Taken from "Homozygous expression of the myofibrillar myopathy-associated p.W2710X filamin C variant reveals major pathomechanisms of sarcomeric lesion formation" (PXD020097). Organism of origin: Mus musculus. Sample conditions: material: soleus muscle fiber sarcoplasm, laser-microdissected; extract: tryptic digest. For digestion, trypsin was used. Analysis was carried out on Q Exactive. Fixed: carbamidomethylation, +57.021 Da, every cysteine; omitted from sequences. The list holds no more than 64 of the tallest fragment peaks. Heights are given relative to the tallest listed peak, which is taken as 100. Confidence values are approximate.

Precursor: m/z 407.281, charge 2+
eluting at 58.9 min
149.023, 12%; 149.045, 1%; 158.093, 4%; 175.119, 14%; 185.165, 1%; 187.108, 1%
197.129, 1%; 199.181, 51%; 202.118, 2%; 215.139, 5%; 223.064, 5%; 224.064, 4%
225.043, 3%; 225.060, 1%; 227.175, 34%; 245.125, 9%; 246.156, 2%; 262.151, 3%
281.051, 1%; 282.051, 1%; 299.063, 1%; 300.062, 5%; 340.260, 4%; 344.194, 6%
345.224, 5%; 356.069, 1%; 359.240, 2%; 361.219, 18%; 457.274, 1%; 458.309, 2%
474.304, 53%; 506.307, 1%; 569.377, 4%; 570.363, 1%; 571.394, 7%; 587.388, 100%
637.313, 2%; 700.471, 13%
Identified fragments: y5 at 587.388, y4 at 474.304, a2 at 199.181, b2 at 227.175, y3 at 361.219, y1 at 175.119, y6 at 700.471, y2-NH3 at 245.125, y3-NH3 at 344.194, b3 at 340.260, y5-H2O at 569.377, y1-NH3 at 158.093, y2 at 262.151, y5-NH3 at 570.363, y4-NH3 at 457.274, int VS at 187.108
Potential peptides:
1. LLILVSR | 99%
PTMs: none
Formula: C38H72N10O9
Monoisotopic mass: 812.5484 Da
Share of listed intensity explained: 83%
Cleavages seen: 6 of 6
Order taken from the database: none